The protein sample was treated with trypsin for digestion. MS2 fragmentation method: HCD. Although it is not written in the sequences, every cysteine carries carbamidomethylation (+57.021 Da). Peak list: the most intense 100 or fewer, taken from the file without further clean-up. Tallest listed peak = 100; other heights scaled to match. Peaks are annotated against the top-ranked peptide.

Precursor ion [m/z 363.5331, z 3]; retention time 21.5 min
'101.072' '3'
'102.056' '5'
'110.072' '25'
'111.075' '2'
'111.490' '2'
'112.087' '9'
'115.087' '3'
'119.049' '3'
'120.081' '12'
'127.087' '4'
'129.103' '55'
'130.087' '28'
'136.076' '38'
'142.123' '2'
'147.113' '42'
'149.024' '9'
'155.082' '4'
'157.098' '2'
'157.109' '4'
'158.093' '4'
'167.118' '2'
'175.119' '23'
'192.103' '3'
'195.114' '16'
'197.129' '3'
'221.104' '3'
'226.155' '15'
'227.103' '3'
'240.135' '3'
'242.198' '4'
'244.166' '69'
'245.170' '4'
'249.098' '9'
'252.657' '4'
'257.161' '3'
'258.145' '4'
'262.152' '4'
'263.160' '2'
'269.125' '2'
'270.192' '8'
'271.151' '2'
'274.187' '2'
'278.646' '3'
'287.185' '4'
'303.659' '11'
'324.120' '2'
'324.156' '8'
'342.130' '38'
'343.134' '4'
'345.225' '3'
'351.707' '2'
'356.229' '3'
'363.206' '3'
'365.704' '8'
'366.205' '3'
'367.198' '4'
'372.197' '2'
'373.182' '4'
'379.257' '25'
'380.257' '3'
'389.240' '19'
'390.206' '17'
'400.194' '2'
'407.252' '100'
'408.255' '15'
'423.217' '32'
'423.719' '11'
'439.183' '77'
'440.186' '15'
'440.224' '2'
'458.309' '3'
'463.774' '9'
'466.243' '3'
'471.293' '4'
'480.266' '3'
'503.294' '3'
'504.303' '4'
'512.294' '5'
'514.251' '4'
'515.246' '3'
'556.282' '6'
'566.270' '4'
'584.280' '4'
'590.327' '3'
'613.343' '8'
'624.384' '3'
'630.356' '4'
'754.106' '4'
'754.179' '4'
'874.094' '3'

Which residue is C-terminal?
Lysine, written K.

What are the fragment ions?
{"147.113": "y1 +K", "244.166": "y2 +P", "270.192": "b2 +RL", "407.252": "b3 +H", "504.303": "b4 +P", "252.657": "b4++", "365.704": "b6++ +PE", "423.217": "b7++ +D", "129.103": "y1-H2O", "130.087": "y1-NH3", "226.155": "y2-H2O", "127.087": "b2-NH3++", "389.240": "b3-H2O", "242.198": "a2", "379.257": "a3", "167.118": "int(PP-CO)", "195.114": "int(PP)", "227.103": "int(PE)", "324.120": "int(PED-H2O)", "324.156": "int(PPE)", "342.130": "int(PED)", "439.183": "int(PPED)", "102.056": "Imm-E", "110.072": "Imm-H", "112.087": "Imm-R-NH3", "111.075": "Imm-H 13C", "245.170": "y2 13C", "343.134": "int(PED) 13C", "366.205": "b6++ 13C", "380.257": "a3 13C", "408.255": "b3 13C", "423.719": "b7++ 13C", "440.186": "int(PPED) 13C"}

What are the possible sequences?
RLHPPEDPK
P(correct): 99%

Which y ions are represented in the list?
y1 and y2.

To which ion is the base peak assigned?
Ion b3 is the peak at m/z 407.252: the first 3 residues (RLH), charge 1+.

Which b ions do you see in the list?
b2, b3, b4, b6 and b7.